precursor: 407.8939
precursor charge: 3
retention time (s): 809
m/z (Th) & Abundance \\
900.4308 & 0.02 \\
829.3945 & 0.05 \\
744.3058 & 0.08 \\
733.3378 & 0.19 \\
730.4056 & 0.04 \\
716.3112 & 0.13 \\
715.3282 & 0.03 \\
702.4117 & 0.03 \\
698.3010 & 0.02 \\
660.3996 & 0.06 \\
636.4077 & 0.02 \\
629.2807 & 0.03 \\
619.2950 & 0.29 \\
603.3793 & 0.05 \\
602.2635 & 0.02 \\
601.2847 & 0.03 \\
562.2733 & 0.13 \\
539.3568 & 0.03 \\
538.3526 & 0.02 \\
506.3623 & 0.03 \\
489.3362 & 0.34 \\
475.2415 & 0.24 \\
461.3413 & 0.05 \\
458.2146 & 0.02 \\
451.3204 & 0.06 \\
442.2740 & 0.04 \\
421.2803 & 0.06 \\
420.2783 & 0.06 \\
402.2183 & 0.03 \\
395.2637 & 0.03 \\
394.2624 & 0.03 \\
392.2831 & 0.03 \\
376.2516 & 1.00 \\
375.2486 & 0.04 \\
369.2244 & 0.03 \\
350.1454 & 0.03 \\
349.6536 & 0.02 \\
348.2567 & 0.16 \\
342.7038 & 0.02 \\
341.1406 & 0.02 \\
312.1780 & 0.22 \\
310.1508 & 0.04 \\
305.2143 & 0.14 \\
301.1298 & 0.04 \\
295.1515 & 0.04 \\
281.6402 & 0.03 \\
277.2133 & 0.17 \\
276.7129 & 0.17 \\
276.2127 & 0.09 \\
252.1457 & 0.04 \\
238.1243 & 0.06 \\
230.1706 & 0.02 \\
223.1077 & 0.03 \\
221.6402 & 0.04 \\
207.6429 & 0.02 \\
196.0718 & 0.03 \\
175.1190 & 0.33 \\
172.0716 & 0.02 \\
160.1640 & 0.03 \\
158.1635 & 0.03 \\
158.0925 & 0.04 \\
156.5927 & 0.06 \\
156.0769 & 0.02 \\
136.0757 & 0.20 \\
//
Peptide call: [+304.2071]-AINGSYHR (high)
PTMs: a TMTpro tag on the N-terminus | Formula: C47[13C]7H85N15[15N]2O15 | Calculated monoisotopic mass: 1220.6587 Da | Share of listed intensity explained: 74% | Backbone bonds with an ion: 7 of 7 | Protein's organism: Mus musculus | Precursor neutral mass: 1220.660 Da | Order not fixed by the main ion series: none
Fragment assignments: 136.0757 Y immonium | 156.5927 y2++ | 158.0925 y1-NH3 | 172.0716 int(NG) | 175.1190 y1 | 238.1243 y3++ | 281.6402 y4++ | 295.1515 y2-NH3 | 301.1298 int(YH) | 305.2143 cleaved tag | 310.1508 y5++ | 312.1780 y2 | 348.2567 a1 | 376.2516 b1 | 402.2183 parent-NH3+++ | 458.2146 y3-NH3 | 461.3413 a2 | 475.2415 y3 | 489.3362 b2 | 562.2733 y4 | 601.2847 y5-H2O | 602.2635 y5-NH3 | 603.3793 b3 | 619.2950 y5 | 660.3996 b4 | 715.3282 y6-H2O | 716.3112 y6-NH3 | 730.4056 b5-NH3 | 733.3378 y6 | 829.3945 y7-NH3

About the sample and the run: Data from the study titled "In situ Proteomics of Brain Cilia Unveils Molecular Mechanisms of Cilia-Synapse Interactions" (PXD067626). Origin (species): Mus musculus. Proximity biotinylation with an Arl13b-TurboID knock-in mouse was used to map the proteome of primary cilia in brain and compare it with kidney cilia. Streptavidin-enriched biotinylated proteins from TurboID and control tissues were quantified by multiplexed TMTpro proteomics after high-pH fractionation. Streptavidin bead enrichment of biotinylated proteins, on-bead trypsin digestion, TMTpro labelling, pooling, high-pH reversed-phase fractionation (6 or 12 fractions); nanoLC on Accucore C18 with FAIMS on Orbitrap Exploris 480 or Ascend, HCD MS2. The sample: extract: streptavidin-enriched biotinylated proteins; fraction: fraction 6. The proteins were cleaved with trypsin. Tandem mass spectra were obtained by HCD.